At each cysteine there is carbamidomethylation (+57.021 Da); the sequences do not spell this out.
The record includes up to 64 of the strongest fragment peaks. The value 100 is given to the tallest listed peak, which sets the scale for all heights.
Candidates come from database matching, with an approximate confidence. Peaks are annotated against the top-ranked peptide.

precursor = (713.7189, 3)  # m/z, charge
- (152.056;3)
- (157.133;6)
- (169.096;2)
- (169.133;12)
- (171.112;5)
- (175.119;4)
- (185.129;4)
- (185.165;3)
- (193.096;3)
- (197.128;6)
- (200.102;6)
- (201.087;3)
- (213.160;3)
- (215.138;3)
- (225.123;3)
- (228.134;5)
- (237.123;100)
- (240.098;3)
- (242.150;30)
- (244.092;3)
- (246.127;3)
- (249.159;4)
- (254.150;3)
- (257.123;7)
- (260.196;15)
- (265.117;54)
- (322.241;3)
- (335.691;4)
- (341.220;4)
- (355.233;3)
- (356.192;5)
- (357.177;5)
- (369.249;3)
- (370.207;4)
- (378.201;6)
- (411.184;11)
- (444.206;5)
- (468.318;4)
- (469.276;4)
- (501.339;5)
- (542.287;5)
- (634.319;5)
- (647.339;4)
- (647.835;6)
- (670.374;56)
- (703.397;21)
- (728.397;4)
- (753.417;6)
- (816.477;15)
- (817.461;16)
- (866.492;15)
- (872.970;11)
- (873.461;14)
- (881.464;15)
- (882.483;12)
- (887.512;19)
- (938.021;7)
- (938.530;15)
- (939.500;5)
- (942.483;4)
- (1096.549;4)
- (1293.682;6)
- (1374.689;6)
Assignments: none made
Candidate: no reliable match
Measured neutral mass: 2138.135 Da

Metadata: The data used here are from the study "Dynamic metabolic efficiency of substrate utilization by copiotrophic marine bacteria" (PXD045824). The study covers Alteromonas macleodii and Ruegeria pomeroyi DSS-3. Digestion of the proteins employed trypsin. The instrument was Orbitrap Fusion.